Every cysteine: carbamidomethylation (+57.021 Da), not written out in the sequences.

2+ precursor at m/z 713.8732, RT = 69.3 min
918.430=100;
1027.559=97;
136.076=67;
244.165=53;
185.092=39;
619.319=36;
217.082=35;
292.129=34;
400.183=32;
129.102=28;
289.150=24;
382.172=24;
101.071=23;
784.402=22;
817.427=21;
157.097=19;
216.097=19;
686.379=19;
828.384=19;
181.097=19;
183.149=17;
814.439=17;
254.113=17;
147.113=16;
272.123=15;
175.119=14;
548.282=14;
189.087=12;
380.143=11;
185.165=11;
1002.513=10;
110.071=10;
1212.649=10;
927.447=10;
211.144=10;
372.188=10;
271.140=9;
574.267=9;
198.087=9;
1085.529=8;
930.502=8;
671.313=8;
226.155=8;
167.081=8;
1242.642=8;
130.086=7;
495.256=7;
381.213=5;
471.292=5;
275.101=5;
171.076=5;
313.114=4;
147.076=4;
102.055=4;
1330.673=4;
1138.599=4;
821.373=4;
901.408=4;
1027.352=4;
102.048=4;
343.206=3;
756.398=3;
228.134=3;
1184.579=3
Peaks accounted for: 101.071 is imm. Q; 129.102 is y(1)-H2O; 130.086 is y(1)-NH3; 147.113 is y(1); 157.097 is a(2); 167.081 is b(2)-H2O; 185.092 is b(2); 226.155 is y(2)-H2O; 244.165 is y(2); 254.113 is b(3)-H2O; 272.123 is b(3); 372.188 is a(4); 382.172 is b(4)-H2O; 400.183 is b(4); 471.292 is y(4); 671.313 is int(PIMSQN); 686.379 is y(6); 817.427 is y(7); 828.384 is b(8); 930.502 is y(8); 1027.559 is y(9); 1138.599 is y(10)-NH3; 1242.642 is y(11)
Peptide call: PSSQPIMSQNLPK (confidence 0.99)
Modified residues: none
Chemical formula: C61H103N17O20S
Monoisotopic mass: 1425.7286 Da
Matched intensity: 45%
Bond coverage: 10 of 12
Protein: SLIT-ROBO Rho GTPase-activating protein 2 (Srgap2, Q91Z67)
Position in protein: 875-887
Taxon: Mus musculus
Residues the ladder does not order: P1-S2, N10-L11

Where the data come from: Species sampled: Mus musculus. The sample: material: whole brain lysate immunoprecipitate; treatment: control IgG IP; extract: gel plug in-gel tryptic digest. The proteins underwent trypsin digestion. MS2 spectra: HCD, acquired on Q Exactive Plus.